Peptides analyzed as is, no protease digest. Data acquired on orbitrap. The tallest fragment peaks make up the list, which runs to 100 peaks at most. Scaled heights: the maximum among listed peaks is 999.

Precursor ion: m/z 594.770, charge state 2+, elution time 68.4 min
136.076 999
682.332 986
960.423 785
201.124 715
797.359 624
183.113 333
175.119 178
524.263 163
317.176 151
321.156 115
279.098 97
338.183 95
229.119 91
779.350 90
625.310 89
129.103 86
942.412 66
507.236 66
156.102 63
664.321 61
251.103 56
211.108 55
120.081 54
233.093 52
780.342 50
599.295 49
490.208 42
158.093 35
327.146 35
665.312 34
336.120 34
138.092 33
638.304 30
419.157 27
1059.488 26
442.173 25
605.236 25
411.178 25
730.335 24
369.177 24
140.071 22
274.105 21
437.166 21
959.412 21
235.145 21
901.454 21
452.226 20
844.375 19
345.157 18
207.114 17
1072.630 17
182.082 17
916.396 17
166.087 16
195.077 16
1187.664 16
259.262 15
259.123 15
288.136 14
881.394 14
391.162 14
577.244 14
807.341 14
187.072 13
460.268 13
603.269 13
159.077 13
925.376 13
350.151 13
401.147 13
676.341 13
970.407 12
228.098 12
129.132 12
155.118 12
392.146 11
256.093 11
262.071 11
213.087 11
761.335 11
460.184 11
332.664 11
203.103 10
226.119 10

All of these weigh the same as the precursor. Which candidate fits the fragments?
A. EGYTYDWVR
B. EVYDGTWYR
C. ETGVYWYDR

Option B, EVYDGTWYR.

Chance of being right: 0.99
Peaks accounted for: y(1) 175.119 | y(2) 338.183 | y(3) 524.263 | y(4) 625.310 | y(5) 682.332 | y(6) 797.359 | y(7) 960.423 | y(8) 1059.488 | b(2) 229.119 | y(1)-NH3 158.093 | y(2)-NH3 321.156 | y(3)-NH3 507.236 | y(5)-H2O 664.321 | y(5)-NH3 665.312 | y(5)-H2O^2 332.664 | y(6)-H2O 779.350 | y(7)-H2O 942.412 | b(2)-H2O 211.108 | a(2) 201.124 | internal GT 159.077 | internal YD-CO 251.103 | internal DGT-H2O 256.093 | internal DGT 274.105 | internal YD 279.098 | internal TW 288.136 | internal GTW-H2O 327.146 | internal YDG 336.120 | internal GTW 345.157 | internal WY 350.151 | internal YDGT 437.166 | internal DGTW 460.184 | imm Y 136.076